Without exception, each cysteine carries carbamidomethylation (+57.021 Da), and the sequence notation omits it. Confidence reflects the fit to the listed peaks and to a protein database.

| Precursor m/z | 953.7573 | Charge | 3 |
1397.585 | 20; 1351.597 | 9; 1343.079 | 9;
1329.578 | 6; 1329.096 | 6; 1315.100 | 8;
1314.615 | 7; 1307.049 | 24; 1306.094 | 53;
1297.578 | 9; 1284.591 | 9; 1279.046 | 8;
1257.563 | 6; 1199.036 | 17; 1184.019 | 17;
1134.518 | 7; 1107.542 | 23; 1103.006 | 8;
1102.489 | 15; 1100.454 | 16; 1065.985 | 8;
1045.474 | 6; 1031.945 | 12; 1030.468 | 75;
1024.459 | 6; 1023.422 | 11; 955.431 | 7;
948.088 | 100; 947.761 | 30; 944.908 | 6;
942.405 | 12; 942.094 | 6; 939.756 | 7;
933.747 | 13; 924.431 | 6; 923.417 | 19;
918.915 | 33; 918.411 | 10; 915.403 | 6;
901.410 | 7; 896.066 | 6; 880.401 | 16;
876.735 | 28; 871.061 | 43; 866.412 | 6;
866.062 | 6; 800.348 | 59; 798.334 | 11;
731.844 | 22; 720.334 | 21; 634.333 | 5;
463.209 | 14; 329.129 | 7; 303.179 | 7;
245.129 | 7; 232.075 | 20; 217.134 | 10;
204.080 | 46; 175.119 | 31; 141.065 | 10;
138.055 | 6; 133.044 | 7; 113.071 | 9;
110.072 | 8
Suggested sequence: CAPFYNNRPWRPAEGQDAHECQR
Reliability: confident
PTMs: only the fixed ones
Formula: C121H175N41O37S2
Calculated monoisotopic mass: 2858.2514 Da
Error: -0.5 ppm
Matched intensity: 67%
Protein: Laminin subunit beta-3 (LAMB3, Q13751)
Measured neutral mass: 2858.250 Da
Order taken from the database: C1-A2, F4-R8, P9-R11, P12-E14, G15-D17
Annotation:
948.088 parent-NH3^3
1030.468 b17^2
800.348 y6
1306.094 y21-NH3^2
204.080 a2
918.915 y15^2
175.119 y1
947.761 parent-H2O^3
876.735 y21^3
731.844 b11^2
1397.585 y12
232.075 b2
1184.019 y19-NH3^2
1199.036 b20^2
1100.454 y9
880.401 b14^2
1102.489 b9-H2O
463.209 y3
217.134 int. PF-CO
1343.079 b22^2
1279.046 b21^2
110.072 imm(H)
1065.985 b18^2
303.179 y2
1134.518 b19^2
245.129 int. PF
1314.615 y21^2
329.129 b3
133.044 a1
1045.474 y17-NH3^2
1257.563 y20-NH3^2

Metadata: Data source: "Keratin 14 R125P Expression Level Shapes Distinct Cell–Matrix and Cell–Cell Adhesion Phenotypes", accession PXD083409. The origin of the sample is Homo sapiens. Peptides were produced with trypsin as the protease. Acquisition instrument: Q Exactive HF.